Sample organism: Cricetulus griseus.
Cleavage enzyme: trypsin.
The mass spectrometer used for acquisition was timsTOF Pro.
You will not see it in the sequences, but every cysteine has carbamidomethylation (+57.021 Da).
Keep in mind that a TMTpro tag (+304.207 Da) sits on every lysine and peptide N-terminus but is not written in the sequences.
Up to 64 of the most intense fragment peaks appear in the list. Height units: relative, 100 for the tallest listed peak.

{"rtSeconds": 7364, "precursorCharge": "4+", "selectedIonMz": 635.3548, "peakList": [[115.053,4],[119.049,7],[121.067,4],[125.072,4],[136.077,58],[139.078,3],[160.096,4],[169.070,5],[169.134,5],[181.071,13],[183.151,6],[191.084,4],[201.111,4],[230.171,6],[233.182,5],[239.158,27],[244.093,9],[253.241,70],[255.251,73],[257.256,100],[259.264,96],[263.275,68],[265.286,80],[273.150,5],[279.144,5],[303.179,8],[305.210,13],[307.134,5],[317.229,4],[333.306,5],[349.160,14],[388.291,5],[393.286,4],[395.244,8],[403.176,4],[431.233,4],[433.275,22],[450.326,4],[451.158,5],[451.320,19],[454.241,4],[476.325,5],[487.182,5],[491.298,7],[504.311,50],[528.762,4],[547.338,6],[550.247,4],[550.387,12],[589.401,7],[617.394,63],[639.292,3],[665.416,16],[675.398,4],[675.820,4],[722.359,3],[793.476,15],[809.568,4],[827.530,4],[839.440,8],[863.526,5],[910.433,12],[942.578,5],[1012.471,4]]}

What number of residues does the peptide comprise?
Number of residues: 17.

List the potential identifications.
* QAIPLDQNEGIYVQDVK (99%)

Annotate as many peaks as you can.
451.320 = y(1), 550.387 = y(2), 665.416 = y(3), 793.476 = y(4), 433.275 = b(1), 504.311 = b(2), 617.394 = b(3), 827.530 = b(5), 589.401 = a(3), 487.182 = internal DQNE, 136.077 = imm. Y